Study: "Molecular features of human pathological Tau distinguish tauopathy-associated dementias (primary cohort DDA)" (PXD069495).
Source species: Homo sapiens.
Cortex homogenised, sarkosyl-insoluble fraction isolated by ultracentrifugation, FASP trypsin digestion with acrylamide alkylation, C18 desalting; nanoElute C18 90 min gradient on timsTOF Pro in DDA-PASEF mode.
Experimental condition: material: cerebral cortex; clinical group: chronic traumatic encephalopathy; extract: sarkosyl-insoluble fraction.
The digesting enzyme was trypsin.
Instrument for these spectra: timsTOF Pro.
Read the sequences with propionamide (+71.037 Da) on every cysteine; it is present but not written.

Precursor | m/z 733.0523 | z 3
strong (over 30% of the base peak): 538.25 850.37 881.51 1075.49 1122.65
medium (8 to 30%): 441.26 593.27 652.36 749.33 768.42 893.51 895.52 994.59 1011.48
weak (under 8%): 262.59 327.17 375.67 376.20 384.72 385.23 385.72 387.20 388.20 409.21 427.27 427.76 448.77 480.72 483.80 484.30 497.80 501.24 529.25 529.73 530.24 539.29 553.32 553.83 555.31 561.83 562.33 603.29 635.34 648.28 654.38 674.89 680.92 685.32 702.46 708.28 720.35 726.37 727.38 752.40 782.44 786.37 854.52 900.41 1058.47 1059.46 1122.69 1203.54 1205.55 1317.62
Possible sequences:
1. TKPEVVNILQPQTTM[Oxidation]NPDR - 0.99
Molecular formula: C93H157N27O32S | Calculated monoisotopic mass: 2196.1209 Da | Intensity explained: 77% | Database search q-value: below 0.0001 | Source protein: RNA-binding protein Nova-2 (NOVA2, Q9UNW9) | Organism: Homo sapiens | Order not fixed by the main ion series: T1-V5, P11-Q12, P17-R19
Marked peaks: internal-PQT at 327.17, b7-NH3++ at 376.20, b7++ at 384.72, y3+ at 387.20, b8++ at 441.26, y8-H2O++ at 480.72, b9++ at 497.80, y4+ at 501.24, y9-H2O++ at 529.25, y9-NH3++ at 529.73, y9++ at 538.25, b10-NH3++ at 553.32, b5+ at 555.31, b10++ at 561.83, y10-H2O++ at 593.27, y5+ at 648.28, internal-PEVVNI at 652.36, b6+ at 654.38, prec-NH3+++ at 727.38, y6+ at 749.33, b7+ at 768.42, y7-CH4SO+ at 786.37, y7+ at 850.37, b8+ at 881.51, b9+ at 994.59, y9-CH4SO+ at 1011.48, y9+ at 1075.49, b10+ at 1122.65, y10+ at 1203.54